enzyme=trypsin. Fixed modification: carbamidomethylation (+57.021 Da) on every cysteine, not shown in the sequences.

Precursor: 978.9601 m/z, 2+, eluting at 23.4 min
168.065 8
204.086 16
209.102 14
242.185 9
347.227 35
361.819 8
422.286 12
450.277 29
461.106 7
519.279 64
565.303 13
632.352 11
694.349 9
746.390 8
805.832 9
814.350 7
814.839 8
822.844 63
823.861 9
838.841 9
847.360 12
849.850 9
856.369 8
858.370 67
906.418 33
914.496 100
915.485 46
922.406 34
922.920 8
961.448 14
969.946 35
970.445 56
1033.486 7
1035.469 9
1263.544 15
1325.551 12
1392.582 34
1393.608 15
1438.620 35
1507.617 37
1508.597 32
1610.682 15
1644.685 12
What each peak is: 347.23 y3 +TVK | 519.28 y5 +GD | 632.35 y6 +I | 746.39 y7 +N | 906.42 y8 +C | 1035.47 y9 +E | 1263.54 y11 +NN | 1392.58 y12 +E | 1507.62 y13 +D | 1644.69 y14 +H | 822.84 y14++ | 858.37 y15++ +A | 922.41 y16++ +K | 242.19 b2 +LK | 450.28 b4 +AH | 565.30 b5 +D | 694.35 b6 +E | 1325.55 b11 | 1438.62 b12 +I | 1610.68 b14 +GD | 805.83 b14++ | 856.37 b15++ +T | 814.35 y14-NH3++ | 849.85 y15-NH3++ | 1033.49 b9-H2O | 847.36 b15-H2O++ | 422.29 a4 | 969.95 precursor-H2O++ | 970.45 precursor-NH3++ | 209.10 internal AH
Candidate: LKAHDENNECNIGDTVK (confidence 99%)
Modified residues: only the fixed ones | Molecular formula: C79H129N25O31S | Theoretical neutral mass: 1955.9007 Da | Backbone bonds with an ion: 13 of 16 | Measured neutral mass: 1955.906 Da